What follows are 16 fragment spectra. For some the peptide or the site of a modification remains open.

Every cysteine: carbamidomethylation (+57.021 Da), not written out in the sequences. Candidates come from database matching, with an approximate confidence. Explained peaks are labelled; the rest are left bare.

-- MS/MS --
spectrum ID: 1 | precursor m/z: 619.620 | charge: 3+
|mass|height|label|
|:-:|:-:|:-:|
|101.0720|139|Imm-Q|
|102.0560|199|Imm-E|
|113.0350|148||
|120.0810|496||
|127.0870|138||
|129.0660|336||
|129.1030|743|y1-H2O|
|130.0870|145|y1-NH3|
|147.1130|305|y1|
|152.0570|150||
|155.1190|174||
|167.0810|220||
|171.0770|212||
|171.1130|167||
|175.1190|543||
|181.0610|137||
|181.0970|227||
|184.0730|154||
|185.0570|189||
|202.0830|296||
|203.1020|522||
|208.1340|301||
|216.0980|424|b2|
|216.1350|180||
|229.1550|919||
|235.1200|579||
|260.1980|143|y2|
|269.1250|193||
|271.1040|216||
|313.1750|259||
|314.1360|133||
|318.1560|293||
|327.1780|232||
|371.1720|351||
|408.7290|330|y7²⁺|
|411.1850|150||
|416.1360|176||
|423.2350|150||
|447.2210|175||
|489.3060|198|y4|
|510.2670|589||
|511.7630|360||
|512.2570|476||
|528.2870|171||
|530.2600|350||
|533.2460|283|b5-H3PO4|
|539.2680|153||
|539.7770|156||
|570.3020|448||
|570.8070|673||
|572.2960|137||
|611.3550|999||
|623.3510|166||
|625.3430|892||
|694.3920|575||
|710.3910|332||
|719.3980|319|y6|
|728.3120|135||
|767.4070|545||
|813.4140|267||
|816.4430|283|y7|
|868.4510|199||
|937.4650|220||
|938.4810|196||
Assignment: TNPHT(ph)PPESPTETQIK
Assignment confidence: more likely than not, 65%
Could also be: TNPHTPPES(ph)PTETQIK (less likely, 25%)
These differ only in where the modification sits.

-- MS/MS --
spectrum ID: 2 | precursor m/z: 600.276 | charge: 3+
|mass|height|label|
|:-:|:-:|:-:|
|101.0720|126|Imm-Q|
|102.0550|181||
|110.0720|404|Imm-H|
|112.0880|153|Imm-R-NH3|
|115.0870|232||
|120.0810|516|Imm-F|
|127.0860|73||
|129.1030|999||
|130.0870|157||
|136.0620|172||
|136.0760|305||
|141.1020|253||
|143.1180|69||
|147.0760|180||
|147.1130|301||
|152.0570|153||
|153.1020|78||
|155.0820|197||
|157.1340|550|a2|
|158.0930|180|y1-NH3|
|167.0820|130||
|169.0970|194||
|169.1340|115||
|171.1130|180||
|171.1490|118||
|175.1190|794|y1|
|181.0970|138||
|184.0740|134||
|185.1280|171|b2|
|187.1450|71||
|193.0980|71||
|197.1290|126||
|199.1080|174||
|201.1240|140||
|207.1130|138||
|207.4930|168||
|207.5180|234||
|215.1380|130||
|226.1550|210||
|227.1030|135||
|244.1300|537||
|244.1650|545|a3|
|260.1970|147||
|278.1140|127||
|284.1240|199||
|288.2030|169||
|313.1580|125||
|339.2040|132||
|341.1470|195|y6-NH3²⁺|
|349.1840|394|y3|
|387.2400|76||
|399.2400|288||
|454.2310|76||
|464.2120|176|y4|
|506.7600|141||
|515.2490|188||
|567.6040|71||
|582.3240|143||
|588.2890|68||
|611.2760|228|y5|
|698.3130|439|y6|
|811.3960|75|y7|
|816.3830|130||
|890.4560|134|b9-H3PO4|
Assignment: ALSGHNLS(ph)QLSFDSSR
Assignment confidence: more likely than not, 80%
Could also be: ALS(ph)GHNLSQLSFDSSR (less likely, 10%)
These differ only in where the modification sits.

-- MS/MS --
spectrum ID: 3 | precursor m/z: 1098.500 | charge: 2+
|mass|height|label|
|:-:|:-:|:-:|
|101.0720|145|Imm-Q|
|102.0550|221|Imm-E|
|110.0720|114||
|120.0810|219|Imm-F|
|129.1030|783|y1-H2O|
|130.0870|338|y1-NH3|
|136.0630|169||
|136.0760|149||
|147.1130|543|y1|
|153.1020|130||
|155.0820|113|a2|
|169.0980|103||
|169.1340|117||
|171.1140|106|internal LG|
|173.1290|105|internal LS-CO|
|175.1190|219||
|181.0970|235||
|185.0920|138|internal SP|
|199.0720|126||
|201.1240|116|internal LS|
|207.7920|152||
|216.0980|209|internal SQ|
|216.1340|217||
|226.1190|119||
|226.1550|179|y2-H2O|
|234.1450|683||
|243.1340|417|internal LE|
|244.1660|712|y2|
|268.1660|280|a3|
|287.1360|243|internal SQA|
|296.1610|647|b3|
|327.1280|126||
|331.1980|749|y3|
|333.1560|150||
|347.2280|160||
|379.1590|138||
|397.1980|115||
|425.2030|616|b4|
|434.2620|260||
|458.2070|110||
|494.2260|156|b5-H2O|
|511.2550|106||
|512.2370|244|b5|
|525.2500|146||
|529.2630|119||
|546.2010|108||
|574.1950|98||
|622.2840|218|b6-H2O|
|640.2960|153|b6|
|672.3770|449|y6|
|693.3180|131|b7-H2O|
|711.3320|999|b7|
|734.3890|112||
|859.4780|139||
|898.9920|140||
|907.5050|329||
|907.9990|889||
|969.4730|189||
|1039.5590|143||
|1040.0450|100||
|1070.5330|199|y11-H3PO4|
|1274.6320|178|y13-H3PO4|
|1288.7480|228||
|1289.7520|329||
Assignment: (pyro)-QALESQALGFTGGNS(ph)PMLSPK
Assignment confidence: highly likely, 90%
Could also be: n/a
Modifications: cyclisation to pyroglutamate on the N-terminus and phosphorylation on S15 | Matched intensity: 59% | Bond coverage: 9 of 20

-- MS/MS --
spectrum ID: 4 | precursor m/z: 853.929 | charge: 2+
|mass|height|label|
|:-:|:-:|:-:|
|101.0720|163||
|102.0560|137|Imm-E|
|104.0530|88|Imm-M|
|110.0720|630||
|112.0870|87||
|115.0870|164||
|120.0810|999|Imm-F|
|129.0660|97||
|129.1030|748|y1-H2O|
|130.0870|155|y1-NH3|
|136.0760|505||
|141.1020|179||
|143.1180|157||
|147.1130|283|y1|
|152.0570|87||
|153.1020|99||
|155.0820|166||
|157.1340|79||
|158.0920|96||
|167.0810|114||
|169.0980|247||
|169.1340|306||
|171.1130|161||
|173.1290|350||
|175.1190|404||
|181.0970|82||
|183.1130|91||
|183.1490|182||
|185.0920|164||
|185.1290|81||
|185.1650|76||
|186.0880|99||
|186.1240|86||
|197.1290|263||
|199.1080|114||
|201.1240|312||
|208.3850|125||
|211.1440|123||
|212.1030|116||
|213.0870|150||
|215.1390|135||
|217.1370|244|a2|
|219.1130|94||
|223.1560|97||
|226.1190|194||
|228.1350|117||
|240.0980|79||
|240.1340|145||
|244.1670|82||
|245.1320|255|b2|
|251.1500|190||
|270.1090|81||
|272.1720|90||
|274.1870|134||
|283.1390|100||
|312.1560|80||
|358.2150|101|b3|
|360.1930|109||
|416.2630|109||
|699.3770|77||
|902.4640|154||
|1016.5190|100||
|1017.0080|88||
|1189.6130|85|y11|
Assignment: MLLCPGDISEFSPLK
Assignment confidence: highly likely, 90%
Could also be: n/a
Modifications: only the fixed ones | Matched intensity: 27% | Bond coverage: 4 of 14

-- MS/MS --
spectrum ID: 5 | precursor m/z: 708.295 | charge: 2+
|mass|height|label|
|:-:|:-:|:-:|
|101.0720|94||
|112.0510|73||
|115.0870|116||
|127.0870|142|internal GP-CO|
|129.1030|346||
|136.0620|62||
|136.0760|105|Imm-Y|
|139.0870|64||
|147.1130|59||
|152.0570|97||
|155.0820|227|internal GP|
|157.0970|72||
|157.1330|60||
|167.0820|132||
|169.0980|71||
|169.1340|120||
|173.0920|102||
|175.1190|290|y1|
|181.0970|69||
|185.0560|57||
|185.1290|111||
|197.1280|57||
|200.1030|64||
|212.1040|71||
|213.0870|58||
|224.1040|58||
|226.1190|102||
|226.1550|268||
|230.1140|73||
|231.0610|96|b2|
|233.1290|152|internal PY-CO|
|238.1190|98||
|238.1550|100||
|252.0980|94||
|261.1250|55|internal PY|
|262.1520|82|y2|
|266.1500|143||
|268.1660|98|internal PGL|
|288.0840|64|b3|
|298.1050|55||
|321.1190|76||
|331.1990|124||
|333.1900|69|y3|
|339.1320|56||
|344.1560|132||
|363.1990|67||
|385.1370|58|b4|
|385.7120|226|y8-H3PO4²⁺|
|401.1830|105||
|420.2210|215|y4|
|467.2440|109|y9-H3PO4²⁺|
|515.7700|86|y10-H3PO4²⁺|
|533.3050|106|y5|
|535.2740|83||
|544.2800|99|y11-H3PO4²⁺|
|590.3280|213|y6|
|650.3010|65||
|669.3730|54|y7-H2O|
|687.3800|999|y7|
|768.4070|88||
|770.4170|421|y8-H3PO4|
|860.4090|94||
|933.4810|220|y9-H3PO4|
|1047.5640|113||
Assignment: DDGPYT(ph)PGLSASR
Assignment confidence: almost certain, 99%
Could also be: n/a
Modifications: phosphorylation on T6 | Matched intensity: 51% | Bond coverage: 10 of 12

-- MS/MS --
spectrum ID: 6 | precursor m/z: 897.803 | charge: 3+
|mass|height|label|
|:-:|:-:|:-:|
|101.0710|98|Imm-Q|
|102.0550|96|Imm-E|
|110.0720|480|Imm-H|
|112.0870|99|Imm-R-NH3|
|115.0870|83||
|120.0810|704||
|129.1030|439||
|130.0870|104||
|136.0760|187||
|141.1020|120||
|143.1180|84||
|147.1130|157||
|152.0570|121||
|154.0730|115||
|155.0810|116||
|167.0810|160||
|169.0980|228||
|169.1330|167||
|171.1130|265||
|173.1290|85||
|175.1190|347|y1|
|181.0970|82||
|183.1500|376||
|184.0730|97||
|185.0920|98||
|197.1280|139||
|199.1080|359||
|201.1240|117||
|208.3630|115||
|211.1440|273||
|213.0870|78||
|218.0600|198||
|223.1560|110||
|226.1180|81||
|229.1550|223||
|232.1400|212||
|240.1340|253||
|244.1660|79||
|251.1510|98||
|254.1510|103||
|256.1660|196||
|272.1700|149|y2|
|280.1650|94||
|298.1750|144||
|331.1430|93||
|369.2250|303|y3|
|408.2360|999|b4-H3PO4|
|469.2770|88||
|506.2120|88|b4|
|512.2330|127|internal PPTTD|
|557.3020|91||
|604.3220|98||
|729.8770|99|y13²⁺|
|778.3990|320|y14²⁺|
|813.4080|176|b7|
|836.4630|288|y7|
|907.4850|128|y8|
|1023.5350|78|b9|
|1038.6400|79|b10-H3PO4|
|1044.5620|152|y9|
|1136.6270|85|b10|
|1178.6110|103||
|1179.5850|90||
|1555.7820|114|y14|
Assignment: RAPT(ph)PPIPLLPPTTDHAPIQEPPR
Assignment confidence: highly likely, 90%
Could also be: n/a
Modifications: phosphorylation on T4 | Matched intensity: 37% | Bond coverage: 11 of 23

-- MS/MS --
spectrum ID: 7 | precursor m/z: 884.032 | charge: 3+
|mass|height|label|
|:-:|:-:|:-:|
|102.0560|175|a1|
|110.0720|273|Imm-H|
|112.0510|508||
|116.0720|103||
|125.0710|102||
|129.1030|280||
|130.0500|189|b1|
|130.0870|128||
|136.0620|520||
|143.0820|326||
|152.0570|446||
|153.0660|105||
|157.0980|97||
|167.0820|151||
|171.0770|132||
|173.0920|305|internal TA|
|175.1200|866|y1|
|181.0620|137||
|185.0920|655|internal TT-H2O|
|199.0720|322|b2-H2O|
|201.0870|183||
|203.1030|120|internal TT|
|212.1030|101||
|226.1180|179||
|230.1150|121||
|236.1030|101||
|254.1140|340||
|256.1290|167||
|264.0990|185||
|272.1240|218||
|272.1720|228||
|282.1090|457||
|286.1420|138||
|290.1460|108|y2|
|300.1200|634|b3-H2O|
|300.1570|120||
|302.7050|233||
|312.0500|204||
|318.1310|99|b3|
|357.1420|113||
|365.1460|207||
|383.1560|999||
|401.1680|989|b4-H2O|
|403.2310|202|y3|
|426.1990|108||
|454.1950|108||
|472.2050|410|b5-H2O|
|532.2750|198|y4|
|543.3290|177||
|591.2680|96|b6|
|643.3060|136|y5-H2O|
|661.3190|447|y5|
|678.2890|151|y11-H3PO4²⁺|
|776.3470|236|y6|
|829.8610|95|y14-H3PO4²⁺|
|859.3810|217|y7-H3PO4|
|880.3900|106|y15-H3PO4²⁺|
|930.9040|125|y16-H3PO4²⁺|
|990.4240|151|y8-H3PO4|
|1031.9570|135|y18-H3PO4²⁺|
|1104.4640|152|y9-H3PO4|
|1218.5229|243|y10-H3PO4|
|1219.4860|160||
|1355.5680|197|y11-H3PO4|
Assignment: (ac)-SSTTATTTTTTTHNNMT(ph)DEELDR
Assignment confidence: almost certain, 99%
Could also be: n/a
Modifications: acetylation on the N-terminus and phosphorylation on T17 | Matched intensity: 50% | Bond coverage: 9 of 22

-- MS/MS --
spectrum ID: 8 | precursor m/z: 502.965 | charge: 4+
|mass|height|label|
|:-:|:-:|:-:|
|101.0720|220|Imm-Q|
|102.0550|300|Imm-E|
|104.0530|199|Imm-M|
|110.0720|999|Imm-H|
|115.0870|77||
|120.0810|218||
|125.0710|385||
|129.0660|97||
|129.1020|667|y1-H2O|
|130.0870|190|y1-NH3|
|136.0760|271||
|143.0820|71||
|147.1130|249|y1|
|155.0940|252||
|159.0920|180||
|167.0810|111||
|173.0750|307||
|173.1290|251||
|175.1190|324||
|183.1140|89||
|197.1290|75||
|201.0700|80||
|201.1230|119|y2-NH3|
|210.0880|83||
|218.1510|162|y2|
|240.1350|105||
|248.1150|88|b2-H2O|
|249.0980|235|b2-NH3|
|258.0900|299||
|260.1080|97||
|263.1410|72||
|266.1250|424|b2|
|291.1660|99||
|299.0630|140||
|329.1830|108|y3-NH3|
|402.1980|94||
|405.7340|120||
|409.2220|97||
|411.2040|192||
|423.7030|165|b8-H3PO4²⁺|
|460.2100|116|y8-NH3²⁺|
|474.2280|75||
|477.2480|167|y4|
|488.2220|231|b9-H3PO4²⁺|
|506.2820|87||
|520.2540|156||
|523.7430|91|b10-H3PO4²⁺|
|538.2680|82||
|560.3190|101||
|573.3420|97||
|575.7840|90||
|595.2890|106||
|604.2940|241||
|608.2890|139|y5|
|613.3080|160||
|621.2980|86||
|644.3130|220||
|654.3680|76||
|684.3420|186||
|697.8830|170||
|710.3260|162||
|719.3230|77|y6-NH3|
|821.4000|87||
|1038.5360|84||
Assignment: HQPSRGS(ph)NEAEQMMQAK
Assignment confidence: more likely than not, 65%
Could also be: HQPS(ph)RGSNEAEQMMQAK (less likely, 35%)
These differ only in where the modification sits.

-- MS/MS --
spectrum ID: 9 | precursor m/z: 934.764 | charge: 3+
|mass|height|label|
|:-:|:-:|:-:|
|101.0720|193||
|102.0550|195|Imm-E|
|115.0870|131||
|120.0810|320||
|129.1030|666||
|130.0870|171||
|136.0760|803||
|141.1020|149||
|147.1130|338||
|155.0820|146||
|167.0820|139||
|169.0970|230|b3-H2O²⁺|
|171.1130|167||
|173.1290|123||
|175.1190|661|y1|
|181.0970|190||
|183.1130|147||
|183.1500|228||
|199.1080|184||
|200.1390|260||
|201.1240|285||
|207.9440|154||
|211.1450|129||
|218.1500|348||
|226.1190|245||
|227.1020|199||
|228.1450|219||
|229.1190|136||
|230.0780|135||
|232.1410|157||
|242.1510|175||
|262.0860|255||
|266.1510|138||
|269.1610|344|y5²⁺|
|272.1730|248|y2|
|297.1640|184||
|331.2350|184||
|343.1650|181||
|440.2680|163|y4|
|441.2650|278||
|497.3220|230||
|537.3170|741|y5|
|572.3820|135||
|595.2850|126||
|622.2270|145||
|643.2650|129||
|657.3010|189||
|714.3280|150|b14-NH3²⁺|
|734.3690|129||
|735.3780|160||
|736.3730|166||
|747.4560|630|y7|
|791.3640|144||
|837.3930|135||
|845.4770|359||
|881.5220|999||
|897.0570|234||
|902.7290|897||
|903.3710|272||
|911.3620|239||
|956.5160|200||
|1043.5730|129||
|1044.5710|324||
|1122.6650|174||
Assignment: KPETGTIDLTGTDDEEDS(ph)APLPPAPR
Assignment confidence: less likely, 25%
Could also be: KPETGT(ph)IDLTGTDDEEDSAPLPPAPR (less likely, 15%); KPET(ph)GTIDLTGTDDEEDSAPLPPAPR (less likely, 15%)
These differ only in where the modification sits.

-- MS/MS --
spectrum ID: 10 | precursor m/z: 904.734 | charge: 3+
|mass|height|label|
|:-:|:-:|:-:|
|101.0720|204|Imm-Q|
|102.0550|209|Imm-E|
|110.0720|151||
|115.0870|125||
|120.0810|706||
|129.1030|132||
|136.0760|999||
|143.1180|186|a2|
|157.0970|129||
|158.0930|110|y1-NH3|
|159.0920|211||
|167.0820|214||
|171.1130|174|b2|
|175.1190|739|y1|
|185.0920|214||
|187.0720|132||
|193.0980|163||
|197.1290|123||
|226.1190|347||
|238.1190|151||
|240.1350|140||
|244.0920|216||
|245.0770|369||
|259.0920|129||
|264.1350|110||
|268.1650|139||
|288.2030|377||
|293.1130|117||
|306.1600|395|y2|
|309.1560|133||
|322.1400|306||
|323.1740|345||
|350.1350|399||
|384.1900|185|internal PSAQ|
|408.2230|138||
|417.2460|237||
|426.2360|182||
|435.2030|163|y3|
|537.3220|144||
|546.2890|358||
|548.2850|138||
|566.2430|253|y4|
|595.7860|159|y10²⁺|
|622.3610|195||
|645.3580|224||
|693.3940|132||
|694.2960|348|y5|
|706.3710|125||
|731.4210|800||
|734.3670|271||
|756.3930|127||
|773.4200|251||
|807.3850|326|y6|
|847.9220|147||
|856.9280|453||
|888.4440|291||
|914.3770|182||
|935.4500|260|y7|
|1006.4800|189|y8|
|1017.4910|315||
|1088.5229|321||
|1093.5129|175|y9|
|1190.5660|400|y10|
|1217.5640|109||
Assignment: GILSAS(ph)PPATTSDEDPSAQLQMEMR
Assignment confidence: about even, 60%
Could also be: GILS(ph)ASPPATTSDEDPSAQLQMEMR (less likely, 20%)
These differ only in where the modification sits.

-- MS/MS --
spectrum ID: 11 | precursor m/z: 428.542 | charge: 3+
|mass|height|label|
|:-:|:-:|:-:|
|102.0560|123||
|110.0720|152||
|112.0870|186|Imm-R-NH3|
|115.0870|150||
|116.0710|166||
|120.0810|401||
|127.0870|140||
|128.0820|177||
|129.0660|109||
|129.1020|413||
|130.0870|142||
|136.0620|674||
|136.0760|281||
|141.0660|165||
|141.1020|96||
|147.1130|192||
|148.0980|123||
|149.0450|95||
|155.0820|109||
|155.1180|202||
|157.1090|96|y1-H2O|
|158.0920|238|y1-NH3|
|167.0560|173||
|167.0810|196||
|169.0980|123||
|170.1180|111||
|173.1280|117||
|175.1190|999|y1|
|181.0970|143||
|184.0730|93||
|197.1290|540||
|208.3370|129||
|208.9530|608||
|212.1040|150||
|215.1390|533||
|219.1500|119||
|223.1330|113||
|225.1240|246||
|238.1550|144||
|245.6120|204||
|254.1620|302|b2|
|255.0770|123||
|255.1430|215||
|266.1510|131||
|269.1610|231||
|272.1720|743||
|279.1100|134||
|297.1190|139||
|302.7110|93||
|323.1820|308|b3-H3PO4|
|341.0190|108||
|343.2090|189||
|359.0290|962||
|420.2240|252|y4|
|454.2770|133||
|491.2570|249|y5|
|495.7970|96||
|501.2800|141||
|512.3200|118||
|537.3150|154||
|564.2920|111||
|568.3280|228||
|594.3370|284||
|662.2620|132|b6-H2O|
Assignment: RPS(ph)TASIASASR
Assignment confidence: about even, 50%
Could also be: RPST(ph)ASIASASR (less likely, 25%); RPSTAS(ph)IASASR (less likely, 15%)
These differ only in where the modification sits.

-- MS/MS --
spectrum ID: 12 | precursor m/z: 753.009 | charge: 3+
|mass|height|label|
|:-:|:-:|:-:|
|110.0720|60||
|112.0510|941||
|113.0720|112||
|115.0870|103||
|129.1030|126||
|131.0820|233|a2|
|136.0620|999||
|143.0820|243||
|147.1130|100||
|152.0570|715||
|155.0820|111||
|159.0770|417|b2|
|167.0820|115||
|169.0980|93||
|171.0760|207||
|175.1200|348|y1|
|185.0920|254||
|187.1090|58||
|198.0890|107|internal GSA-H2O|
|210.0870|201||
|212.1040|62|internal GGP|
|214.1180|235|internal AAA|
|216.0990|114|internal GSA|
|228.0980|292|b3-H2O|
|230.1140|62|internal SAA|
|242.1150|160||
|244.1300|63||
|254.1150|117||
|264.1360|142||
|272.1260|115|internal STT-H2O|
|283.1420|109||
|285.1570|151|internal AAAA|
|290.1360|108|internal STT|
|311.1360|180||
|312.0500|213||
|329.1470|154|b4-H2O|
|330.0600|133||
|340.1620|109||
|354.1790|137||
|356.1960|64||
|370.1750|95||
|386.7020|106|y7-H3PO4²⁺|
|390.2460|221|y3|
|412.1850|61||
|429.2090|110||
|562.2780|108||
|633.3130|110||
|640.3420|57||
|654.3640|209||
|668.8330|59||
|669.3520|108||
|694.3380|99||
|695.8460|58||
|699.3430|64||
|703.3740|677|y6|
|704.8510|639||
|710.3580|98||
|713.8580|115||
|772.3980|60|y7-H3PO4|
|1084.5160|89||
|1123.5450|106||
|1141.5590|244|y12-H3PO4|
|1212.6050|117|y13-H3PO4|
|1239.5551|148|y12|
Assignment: ASSTTGSAAAAAAGGGPTS(ph)PSESKR
Assignment confidence: highly likely, 90%
Could also be: n/a
Modifications: phosphorylation on S19 | Matched intensity: 33% | Bond coverage: 5 of 24

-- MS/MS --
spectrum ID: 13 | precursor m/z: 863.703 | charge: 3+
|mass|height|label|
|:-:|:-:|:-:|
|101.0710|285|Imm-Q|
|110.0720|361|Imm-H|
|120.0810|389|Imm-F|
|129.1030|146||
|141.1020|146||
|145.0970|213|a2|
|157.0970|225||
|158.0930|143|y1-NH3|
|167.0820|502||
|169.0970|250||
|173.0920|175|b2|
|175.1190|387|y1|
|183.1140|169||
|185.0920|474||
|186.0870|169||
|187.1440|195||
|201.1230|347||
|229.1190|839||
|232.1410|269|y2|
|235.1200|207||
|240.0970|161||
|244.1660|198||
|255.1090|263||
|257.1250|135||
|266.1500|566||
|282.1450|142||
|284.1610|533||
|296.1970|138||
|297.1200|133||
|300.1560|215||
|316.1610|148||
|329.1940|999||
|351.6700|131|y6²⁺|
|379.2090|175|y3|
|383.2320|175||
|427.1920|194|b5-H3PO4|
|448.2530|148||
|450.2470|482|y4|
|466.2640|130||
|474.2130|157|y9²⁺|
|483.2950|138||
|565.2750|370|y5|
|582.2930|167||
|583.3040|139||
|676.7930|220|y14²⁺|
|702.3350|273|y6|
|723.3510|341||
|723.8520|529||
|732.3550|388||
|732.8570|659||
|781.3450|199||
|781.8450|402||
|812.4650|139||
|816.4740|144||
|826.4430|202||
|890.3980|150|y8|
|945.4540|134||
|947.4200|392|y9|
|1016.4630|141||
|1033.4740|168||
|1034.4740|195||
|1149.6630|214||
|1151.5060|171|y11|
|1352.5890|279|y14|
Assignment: TAS(ph)GQSAQQQGLGGSGFGGMHDAFGR
Assignment confidence: about even, 45%
Could also be: TASGQS(ph)AQQQGLGGSGFGGMHDAFGR (less likely, 35%)
These differ only in where the modification sits.

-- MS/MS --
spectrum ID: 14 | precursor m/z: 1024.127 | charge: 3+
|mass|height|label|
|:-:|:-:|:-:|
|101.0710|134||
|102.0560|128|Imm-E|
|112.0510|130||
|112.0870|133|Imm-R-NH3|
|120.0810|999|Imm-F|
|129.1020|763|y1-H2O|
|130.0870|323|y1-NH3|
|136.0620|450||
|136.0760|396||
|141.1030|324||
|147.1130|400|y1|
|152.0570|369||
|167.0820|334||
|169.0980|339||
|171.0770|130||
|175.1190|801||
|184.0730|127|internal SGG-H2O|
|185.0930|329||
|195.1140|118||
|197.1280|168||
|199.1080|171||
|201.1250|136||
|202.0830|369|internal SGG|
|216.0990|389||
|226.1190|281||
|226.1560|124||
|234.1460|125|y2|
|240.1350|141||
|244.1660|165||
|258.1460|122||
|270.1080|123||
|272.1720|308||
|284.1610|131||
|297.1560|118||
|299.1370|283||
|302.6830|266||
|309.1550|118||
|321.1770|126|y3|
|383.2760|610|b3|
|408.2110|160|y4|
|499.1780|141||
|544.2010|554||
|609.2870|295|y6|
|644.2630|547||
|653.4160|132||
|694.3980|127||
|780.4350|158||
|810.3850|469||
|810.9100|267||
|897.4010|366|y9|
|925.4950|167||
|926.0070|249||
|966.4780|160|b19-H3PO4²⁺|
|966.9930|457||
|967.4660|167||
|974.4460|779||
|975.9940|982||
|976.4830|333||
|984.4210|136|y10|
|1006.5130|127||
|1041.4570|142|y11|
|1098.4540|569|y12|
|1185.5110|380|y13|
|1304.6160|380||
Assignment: LLRPSES(ph)ATSFSNVTNTSGGSSSNSNSSSK
Assignment confidence: less likely, 25%
Could also be: LLRPS(ph)ESATSFSNVTNTSGGSSSNSNSSSK (less likely, 15%); LLRPSESATS(ph)FSNVTNTSGGSSSNSNSSSK (less likely, 15%); LLRPSESAT(ph)SFSNVTNTSGGSSSNSNSSSK (less likely, 10%)
These differ only in where the modification sits.

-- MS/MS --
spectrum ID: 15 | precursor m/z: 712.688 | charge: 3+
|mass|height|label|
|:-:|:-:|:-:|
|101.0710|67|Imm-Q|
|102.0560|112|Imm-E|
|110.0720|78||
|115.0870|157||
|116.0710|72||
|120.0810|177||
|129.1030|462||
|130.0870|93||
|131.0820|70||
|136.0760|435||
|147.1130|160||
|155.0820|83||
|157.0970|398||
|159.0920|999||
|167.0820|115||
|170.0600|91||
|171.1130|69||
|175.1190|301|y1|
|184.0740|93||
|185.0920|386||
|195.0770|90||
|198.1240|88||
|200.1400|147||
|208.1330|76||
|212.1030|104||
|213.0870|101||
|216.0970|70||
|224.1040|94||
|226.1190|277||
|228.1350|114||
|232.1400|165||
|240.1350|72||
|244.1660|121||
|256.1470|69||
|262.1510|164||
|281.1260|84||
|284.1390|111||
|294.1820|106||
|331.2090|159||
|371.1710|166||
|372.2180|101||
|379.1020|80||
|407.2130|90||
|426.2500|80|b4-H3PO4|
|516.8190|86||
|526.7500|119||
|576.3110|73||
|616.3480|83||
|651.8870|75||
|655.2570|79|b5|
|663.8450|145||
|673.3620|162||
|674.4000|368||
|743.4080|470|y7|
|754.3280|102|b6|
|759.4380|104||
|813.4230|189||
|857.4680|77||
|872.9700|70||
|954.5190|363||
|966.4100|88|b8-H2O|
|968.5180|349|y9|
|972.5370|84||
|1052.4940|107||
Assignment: RSS(ph)IMVETALPQPSVTSPR
Assignment confidence: about even, 50%
Could also be: RS(ph)SIMVETALPQPSVTSPR (about even, 40%)
These differ only in where the modification sits.

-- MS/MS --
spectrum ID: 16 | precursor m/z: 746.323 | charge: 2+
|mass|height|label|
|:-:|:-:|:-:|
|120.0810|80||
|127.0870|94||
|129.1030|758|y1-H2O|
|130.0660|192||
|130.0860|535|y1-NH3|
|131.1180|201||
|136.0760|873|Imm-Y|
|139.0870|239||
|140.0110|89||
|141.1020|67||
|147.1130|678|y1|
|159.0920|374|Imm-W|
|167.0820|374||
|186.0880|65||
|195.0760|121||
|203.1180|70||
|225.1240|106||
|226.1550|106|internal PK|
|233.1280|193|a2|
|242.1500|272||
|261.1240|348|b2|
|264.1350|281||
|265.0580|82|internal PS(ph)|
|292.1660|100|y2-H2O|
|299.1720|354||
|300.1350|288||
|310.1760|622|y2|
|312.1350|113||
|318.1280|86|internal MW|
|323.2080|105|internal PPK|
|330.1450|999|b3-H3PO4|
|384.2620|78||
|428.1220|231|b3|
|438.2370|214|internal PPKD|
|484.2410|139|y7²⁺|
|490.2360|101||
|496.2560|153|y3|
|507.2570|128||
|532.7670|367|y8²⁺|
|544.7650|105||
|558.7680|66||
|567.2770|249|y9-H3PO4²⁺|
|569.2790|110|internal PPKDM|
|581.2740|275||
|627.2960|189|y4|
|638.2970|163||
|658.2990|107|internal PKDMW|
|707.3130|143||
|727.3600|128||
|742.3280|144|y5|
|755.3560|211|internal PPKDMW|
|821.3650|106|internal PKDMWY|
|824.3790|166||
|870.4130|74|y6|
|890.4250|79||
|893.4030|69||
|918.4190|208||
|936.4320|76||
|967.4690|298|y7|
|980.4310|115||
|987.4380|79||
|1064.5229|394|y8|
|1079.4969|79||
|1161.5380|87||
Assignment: YPS(ph)PPKDMWYK
Assignment confidence: almost certain, 99%
Could also be: n/a
Modifications: phosphorylation on S3 | Matched intensity: 63% | Bond coverage: 9 of 10

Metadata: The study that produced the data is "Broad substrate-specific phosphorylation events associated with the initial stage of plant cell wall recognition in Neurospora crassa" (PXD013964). The origin of the sample is Neurospora crassa. Protease for the digest: trypsin. Instrument: Q Exactive.